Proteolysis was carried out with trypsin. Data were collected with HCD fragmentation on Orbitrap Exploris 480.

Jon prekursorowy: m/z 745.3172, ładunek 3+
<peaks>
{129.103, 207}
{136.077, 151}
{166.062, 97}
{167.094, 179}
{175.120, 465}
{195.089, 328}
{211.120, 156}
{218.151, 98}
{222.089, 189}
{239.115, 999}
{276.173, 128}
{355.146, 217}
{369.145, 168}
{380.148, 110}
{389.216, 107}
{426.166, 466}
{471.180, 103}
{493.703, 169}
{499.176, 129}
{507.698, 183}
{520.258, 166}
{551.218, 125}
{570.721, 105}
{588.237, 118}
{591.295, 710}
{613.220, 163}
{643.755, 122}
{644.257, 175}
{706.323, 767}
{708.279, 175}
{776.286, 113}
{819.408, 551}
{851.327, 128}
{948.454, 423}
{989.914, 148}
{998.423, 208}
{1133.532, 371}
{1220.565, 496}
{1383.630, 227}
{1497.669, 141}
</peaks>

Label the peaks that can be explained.
y1 +R	175.120
y3 +VD	389.216
y4 +M	520.258
y5 +A	591.295
y6 +D	706.323
y7 +I	819.408
y8 +E	948.454
y10 +GQ	1133.532
y11 +S	1220.565
y12 +Y	1383.630
y13 +N	1497.669
y17++	998.423
b2 +TH	239.115
b6++	369.145
b7 +N	851.327
b7++	426.166
b8++ +Y	507.698
b9++ +S	551.218
b11++ +GQ	643.755
b12++ +E	708.279
y17-NH3++	989.914
b10-H2O++	570.721
a2	211.120
int. HSC[Carbamidomethyl]N	499.176
imm. Y	136.077
b11++ 13C	644.257

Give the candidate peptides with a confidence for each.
{"THSC[Carbamidomethyl]NHNYSGQEIDAMVDR": 0.99}

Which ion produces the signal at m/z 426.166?
The m/z 426.166 peak is b7++, meaning the first 7 residues (THSCNHN), charge 2+.

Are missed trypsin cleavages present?
No missed sites.

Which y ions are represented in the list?
y1, y3, y4, y5, y6, y7, y8, y10, y11, y12, y13 and y17.